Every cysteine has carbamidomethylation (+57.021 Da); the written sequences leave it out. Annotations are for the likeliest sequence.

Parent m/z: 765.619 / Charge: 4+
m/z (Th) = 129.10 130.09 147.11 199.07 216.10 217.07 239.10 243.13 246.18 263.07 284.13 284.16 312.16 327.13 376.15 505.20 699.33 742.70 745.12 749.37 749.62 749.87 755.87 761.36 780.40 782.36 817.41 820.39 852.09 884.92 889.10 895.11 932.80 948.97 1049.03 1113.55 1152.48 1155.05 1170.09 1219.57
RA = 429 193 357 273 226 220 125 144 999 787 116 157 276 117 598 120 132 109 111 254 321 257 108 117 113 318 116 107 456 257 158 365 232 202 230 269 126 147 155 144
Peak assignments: {"y1": 147.11, "y2": 246.18, "y6": 782.36, "y12(2+)": 699.33, "y13(2+)": 755.87, "y14(2+)": 820.39, "y15(2+)": 884.92, "y16(2+)": 948.97, "y18(2+)": 1049.03, "y19(2+)": 1113.55, "y19(3+)": 742.70, "y20(2+)": 1170.09, "y20(3+)": 780.40, "y22(3+)": 852.09, "y23(3+)": 895.11, "y24(3+)": 932.80, "b2": 263.07, "b3": 376.15, "b4": 505.20, "y1-H2O": 129.10, "y1-NH3": 130.09, "b2-CH4SO": 199.07, "b3-CH4SO": 312.16, "precursor-CH4SO(4+)": 749.37, "int. SQ": 216.10, "int. LE": 243.13, "precursor-CH4SO(4+) isotope": 749.62, "precursor-CH4SO(4+) 2nd isotope": 749.87}
Candidate peptides:
#1 M(+15.99)DLESQIESLKEELGSLSRN(+0.98)YEEDVK via the M+1 peak (fairly confident)
Modifications: oxidation on M1 and deamidation on N20; Calculated monoisotopic mass: 3057.4336 Da; Matched intensity: 83%; Backbone bonds with an ion: 14 of 25; Precursor neutral mass: 3058.447 Da (M+1 peak)

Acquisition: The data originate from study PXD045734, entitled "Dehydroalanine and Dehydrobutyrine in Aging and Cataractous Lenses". Taxon: Homo sapiens. Conditions of this sample: material: lens fiber cells; extract: urea-insoluble fraction; lens region: outer nucleus. Protease used: trypsin. These are HCD spectra acquired on Q Exactive.